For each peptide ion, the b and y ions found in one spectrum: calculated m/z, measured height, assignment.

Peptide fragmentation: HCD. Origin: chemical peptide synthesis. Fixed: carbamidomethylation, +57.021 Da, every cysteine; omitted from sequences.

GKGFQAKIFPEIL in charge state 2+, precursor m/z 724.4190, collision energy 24
132.102   16 "y1+"
186.124   136 "b2+"
243.145   12 "b3+"
245.186   126 "y2+"
374.229   8 "y3+"
390.214   39 "b4+"
471.281   359 "y4+"
489.282   15 "b9++"
518.272   40 "b5+"
537.808   42 "b10++"
589.309   50 "b6+"
602.330   417 "b11++"
603.350   6 "y10++"
618.350   100 "y5+"
658.872   999 "b12++"
695.908   15 "y12++"
717.404   43 "b7+"
731.434   8 "y6+"
830.488   78 "b8+"
859.529   26 "y7+"
930.566   35 "y8+"
977.557   263 "b9+"
1058.625   30 "y9+"
1074.609   9 "b10+"
1203.652   79 "b11+"
1205.693   12 "y10+"
1262.714   72 "y11+"
1316.736   7 "b12+"

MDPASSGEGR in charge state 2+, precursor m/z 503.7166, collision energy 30
175.119   44 "y1+"
232.140   31 "y2+"
247.075   112 "b2+"
380.683   999 "y8++"
418.204   32 "y4+"
438.196   59 "y9++"
505.237   95 "y5+"
592.269   318 "y6+"
663.306   172 "y7+"
760.358   342 "y8+"
875.385   44 "y9+"

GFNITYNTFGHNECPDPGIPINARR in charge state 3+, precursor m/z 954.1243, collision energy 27
175.119   89 "y1+"
205.097   80 "b2+"
319.140   210 "b3+"
363.722   260 "y6++"
432.224   75 "b4+"
497.301   999 "y9++"
683.356   43 "y12++"
726.437   48 "y6+"
873.429   78 "y15++"
901.939   69 "y16++"
975.474   46 "y17++"
993.595   418 "y9+"
1083.019   128 "y19++"
1164.551   143 "y20++"
1215.074   226 "y21++"
1271.616   44 "y22++"
1867.770   48 "b16+"

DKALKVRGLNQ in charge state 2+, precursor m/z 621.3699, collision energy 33
147.076   480 "y1+"
244.129   628 "b2+"
261.119   238 "y2+"
315.166   753 "b3+"
374.203   8 "y3+"
406.261   9 "b7++"
407.748   122 "y7++"
428.250   306 "b4+"
431.225   28 "y4+"
434.772   8 "b8++"
464.290   91 "y8++"
491.314   150 "b9++"
499.809   413 "y9++"
548.335   319 "b10++"
556.345   66 "b5+"
563.856   679 "y10++"
587.326   325 "y5+"
655.414   53 "b6+"
686.394   771 "y6+"
811.515   52 "b7+"
814.489   999 "y7+"
868.536   13 "b8+"
927.573   791 "y8+"
981.620   188 "b9+"
998.611   802 "y9+"
1095.663   88 "b10+"

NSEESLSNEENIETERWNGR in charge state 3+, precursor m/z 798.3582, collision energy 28
175.119   87 "y1+"
202.082   197 "b2+"
331.125   102 "b3+"
702.337   108 "y11++"
766.858   159 "y12++"
823.880   242 "y13++"
867.396   999 "y14++"
923.938   335 "y15++"
967.454   612 "y16++"
1031.975   456 "y17++"
1096.496   287 "y18++"

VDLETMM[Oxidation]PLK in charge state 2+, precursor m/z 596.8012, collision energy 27
147.113   148 "y1+"
215.103   531 "b2+"
260.197   25 "y2+"
328.187   256 "b3+"
357.250   371 "y3+"
457.229   90 "b4+"
489.754   212 "y8++"
504.285   153 "y4+"
558.277   22 "b5+"
635.326   259 "y5+"
689.317   27 "b6+"
736.373   999 "y6+"
836.353   35 "b7+"
865.416   714 "y7+"
978.500   588 "y8+"
1046.490   31 "b9+"
1093.527   460 "y9+"

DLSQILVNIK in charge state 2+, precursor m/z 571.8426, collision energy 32
147.113   173 "y1+"
229.118   836 "b2+"
260.197   135 "y2+"
293.700   27 "y5++"
316.150   155 "b3+"
350.242   8 "y6++"
374.240   527 "y3+"
414.271   32 "y7++"
444.209   153 "b4+"
457.787   33 "y8++"
473.308   535 "y4+"
557.293   109 "b5+"
586.392   996 "y5+"
670.377   28 "b6+"
699.476   999 "y6+"
827.535   241 "y7+"
914.567   734 "y8+"
996.572   8 "b9+"

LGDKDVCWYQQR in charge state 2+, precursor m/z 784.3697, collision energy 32
171.113   60 "b2+"
175.119   205 "y1+"
286.140   111 "b3+"
303.178   159 "y2+"
414.235   117 "b4+"
431.236   246 "y3+"
470.708   5 "y6++"
529.262   362 "b5+"
569.255   4 "b9++"
594.299   393 "y4+"
628.330   227 "b6+"
633.285   30 "b10++"
641.803   314 "y9++"
699.317   145 "y10++"
727.828   255 "y11++"
780.379   452 "y5+"
788.361   80 "b7+"
940.409   999 "y6+"
974.440   49 "b8+"
1039.478   558 "y7+"
1137.503   61 "b9+"
1154.505   746 "y8+"
1265.562   22 "b10+"
1282.600   48 "y9+"
1393.620   14 "b11+"
1397.627   22 "y10+"
1454.648   24 "y11+"

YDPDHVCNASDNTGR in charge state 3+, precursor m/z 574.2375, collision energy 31
175.119   34 "y1+"
232.140   34 "y2+"
279.098   325 "b2+"
333.188   44 "y3+"
447.231   252 "y4+"
497.704   19 "y9++"
536.711   18 "b9++"
562.258   269 "y5+"
615.768   309 "y11++"
628.236   17 "b5+"
649.290   466 "y6+"
673.281   93 "y12++"
720.327   135 "y7+"
721.807   999 "y13++"
779.321   164 "y14++"
834.370   133 "y8+"
887.335   21 "b7+"
994.401   363 "y9+"
1001.378   18 "b8+"
1072.415   14 "b9+"
1093.469   190 "y10+"
1230.528   16 "y11+"

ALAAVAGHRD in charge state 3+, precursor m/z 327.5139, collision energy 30
185.128   250 "b2+"
214.106   44 "y3++"
242.617   73 "y4++"
256.166   52 "b3+"
278.135   196 "y5++"
290.146   51 "y2+"
327.670   118 "y6++"
363.188   71 "y7++"
398.707   35 "y8++"
427.205   68 "y3+"
484.226   497 "y4+"
555.263   999 "y5+"
654.332   241 "y6+"
725.369   73 "y7+"
796.406   20 "y8+"

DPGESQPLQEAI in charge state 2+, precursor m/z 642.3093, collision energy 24
132.102   493 "y1+"
203.139   621 "y2+"
213.087   54 "b2+"
270.108   108 "b3+"
332.182   168 "y3+"
399.151   183 "b4+"
460.240   140 "y4+"
486.183   64 "b5+"
614.242   999 "b6+"
670.377   435 "y6+"
824.378   928 "b8+"
952.437   703 "b9+"
1081.480   548 "b10+"
1152.517   258 "b11+"

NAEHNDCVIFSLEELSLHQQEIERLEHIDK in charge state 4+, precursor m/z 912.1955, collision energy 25
147.113   300 "y1+"
262.140   309 "y2+"
315.130   140 "b3+"
421.148   126 "b7++"
452.189   160 "b4+"
455.759   132 "y7++"
470.683   169 "b8++"
527.225   264 "b9++"
600.759   191 "b10++"
644.275   153 "b11++"
765.338   256 "b13++"
769.402   191 "y12++"
787.080   159 "y19+++"
816.091   242 "y20+++"
837.932   671 "y13++"
841.289   326 "b7+"
865.113   267 "y21+++"
886.401   176 "b15++"
894.474   383 "y14++"
937.990   964 "y15++"
940.358   999 "b8+"
994.532   667 "y16++"
1039.553   164 "y8+"
1045.500   179 "b26+++"
1053.442   931 "b9+"
1059.053   542 "y17++"
1123.574   903 "y18++"
1167.223   121 "b29+++"
1180.116   318 "y19++"
1200.510   191 "b10+"
1223.632   622 "y20++"
1297.167   647 "y21++"
1353.708   174 "y22++"

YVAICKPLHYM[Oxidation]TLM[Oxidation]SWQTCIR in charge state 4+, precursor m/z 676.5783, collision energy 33
175.119   284 "y1+"
263.139   468 "b2+"
288.203   119 "y2+"
334.176   437 "b3+"
432.213   41 "y6++"
447.260   84 "b4+"
448.234   281 "y3+"
473.265   34 "b8++"
549.281   999 "y4+"
607.291   89 "b5+"
623.326   67 "b10++"
747.368   190 "b12++"
803.910   93 "b13++"
863.419   119 "y6+"
877.427   125 "b14++"
920.943   111 "b15++"
950.451   165 "y7+"
1082.582   55 "b9+"
1270.618   68 "y20++"

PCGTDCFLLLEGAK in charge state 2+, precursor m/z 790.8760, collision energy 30
147.113   496 "y1+"
218.150   116 "y2+"
258.091   999 "b2+"
275.171   669 "y3+"
315.112   191 "b3+"
404.214   546 "y4+"
416.160   177 "b4+"
517.298   573 "y5+"
531.187   388 "b5+"
630.382   368 "y6+"
742.350   514 "y13++"
743.466   252 "y7+"
838.286   111 "b7+"
890.535   227 "y8+"
951.370   258 "b8+"
1050.565   504 "y9+"
1064.454   277 "b9+"
1165.592   228 "y10+"
1266.640   276 "y11+"
1323.661   836 "y12+"
1483.692   334 "y13+"